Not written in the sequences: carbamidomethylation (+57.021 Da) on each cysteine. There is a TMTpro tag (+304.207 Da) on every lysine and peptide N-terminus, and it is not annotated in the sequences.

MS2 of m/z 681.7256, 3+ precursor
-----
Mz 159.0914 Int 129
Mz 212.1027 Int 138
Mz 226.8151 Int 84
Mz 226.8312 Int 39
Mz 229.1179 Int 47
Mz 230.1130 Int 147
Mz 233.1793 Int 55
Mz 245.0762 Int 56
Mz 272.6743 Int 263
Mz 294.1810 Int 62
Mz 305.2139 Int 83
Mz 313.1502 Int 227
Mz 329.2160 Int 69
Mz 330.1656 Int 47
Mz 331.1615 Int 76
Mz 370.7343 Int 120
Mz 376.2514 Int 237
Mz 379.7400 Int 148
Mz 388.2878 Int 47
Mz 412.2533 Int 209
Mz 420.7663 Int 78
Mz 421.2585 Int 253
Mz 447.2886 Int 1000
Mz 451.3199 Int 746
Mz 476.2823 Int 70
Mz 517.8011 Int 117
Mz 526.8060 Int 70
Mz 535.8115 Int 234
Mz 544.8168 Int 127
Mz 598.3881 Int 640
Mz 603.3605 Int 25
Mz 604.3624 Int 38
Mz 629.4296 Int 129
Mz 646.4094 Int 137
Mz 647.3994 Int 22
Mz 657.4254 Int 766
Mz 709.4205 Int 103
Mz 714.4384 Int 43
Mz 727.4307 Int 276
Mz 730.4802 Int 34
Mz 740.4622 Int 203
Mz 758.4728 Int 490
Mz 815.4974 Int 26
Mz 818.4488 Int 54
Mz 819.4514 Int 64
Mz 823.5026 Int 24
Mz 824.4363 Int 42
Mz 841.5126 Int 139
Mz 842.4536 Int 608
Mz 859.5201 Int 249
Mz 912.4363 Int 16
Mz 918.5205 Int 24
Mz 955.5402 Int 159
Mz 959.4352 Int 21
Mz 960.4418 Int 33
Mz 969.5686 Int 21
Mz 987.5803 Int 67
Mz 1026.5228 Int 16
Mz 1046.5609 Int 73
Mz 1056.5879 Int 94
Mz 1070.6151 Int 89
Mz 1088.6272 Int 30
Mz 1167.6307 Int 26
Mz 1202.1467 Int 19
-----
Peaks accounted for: 451.3199 y(1)+, 598.3881 y(2)+, 727.4307 y(3)+, 842.4536 y(4)+, 955.5402 y(5)+, 1056.5879 y(6)+, 376.2514 b(1)+, 447.2886 b(2)+, 657.4254 b(4)+, 758.4728 b(5)+, 859.5201 b(6)+, 987.5803 b(7)+, 1088.6272 b(8)+, 709.4205 y(3)-H2O+, 1167.6307 y(7)-NH3+, 740.4622 b(5)-H2O+, 841.5126 b(6)-H2O+, 969.5686 b(7)-H2O+, 1070.6151 b(8)-H2O+, 629.4296 a(4)+, 730.4802 a(5)+, 212.1027 internal TQ-H2O, 229.1179 internal ID, 230.1130 internal TQ, 245.0762 internal DE, 313.1502 internal TTQ-H2O, 330.1656 internal TID, 331.1615 internal TTQ, 305.2139 tag ion
Top hit: AAPLTTQTIDEFK [0.99]
Mods: only the fixed ones
Calculated mass: 2042.1545 Da
Intensity explained: 71%
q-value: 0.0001
Precursor neutral mass: 2042.155 Da
Order not fixed by the main ion series: P3-L4

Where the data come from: Digest: trypsin. Acquired on Orbitrap Fusion Lumos.